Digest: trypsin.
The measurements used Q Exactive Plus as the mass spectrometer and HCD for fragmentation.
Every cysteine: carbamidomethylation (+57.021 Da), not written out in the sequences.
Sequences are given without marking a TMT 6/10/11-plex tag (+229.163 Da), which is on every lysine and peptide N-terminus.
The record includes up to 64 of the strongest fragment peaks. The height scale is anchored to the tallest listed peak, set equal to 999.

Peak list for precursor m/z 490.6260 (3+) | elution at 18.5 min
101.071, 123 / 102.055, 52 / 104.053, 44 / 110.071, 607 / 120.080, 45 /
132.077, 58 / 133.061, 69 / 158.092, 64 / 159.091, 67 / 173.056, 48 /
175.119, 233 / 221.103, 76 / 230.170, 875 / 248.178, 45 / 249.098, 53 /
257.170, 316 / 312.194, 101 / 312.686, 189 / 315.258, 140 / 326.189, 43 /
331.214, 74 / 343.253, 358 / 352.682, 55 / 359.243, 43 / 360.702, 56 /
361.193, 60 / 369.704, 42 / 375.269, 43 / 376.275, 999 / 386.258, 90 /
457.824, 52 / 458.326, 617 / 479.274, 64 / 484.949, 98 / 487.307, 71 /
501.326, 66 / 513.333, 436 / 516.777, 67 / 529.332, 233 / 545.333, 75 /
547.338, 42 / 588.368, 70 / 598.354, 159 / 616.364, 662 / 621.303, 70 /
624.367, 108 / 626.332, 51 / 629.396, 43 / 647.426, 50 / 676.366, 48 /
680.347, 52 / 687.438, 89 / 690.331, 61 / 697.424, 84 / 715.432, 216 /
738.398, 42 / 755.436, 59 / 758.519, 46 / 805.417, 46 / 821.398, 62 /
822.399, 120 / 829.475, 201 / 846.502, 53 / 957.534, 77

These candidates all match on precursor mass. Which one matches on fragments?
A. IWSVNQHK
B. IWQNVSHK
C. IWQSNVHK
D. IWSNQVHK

IWSVNQHK, labeled A. b and y ion matches: 10 for A, 6 for B, 6 for C and 7 for D.

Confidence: 0.99
Identified fragments:
y1	376.275
y2	513.333
y2^2	257.170
y4	755.436
b1	343.253
b2	529.332
b3	616.364
b4	715.432
b5	829.475
b6	957.534
y3-NH3	624.367
y3-NH3^2	312.686
y4-NH3^2	369.704
b3-H2O	598.354
b4-H2O	697.424
a1	315.258
a3	588.368
a4	687.438
precursor-NH3^3	484.949
imm Q	101.071
imm H	110.071
imm W	159.091
intact tag	230.170